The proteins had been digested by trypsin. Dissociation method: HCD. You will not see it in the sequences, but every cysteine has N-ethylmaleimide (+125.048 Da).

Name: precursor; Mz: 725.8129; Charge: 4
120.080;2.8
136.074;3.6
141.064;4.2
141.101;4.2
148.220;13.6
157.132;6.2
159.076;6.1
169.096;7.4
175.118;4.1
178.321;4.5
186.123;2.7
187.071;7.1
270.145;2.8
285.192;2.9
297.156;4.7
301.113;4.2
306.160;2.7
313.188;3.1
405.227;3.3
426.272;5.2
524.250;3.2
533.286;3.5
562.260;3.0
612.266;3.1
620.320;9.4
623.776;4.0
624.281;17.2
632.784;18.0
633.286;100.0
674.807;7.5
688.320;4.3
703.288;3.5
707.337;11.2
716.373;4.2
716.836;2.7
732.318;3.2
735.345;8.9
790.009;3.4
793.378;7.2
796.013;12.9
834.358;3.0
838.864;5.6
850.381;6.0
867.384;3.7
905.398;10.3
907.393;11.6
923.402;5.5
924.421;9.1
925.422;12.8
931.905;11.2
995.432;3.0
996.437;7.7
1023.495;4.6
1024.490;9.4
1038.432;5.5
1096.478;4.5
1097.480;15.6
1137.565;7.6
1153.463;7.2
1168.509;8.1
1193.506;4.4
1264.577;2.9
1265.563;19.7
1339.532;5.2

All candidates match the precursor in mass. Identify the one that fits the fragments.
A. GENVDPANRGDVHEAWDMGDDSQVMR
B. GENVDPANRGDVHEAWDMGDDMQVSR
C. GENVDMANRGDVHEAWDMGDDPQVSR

GENVDPANRGDVHEAWDMGDDSQVMR (A). Matches among the b and y ions: 20 for A, 17 for B and 8 for C.

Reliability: confident
Marked peaks:
159.08  a2
175.12  y1
187.07  b2
301.11  b3
306.16  y2
405.23  y3
533.29  y4
612.27  b6
620.32  y5
735.35  y6
796.01  y21+++
834.36  y22+++
850.38  y7
867.38  y23+++
905.40  y24+++
907.39  y8
923.40  b17-NH3++
931.91  b17++
1038.43  y9
1153.46  y10
1193.51  y21++
1339.53  y11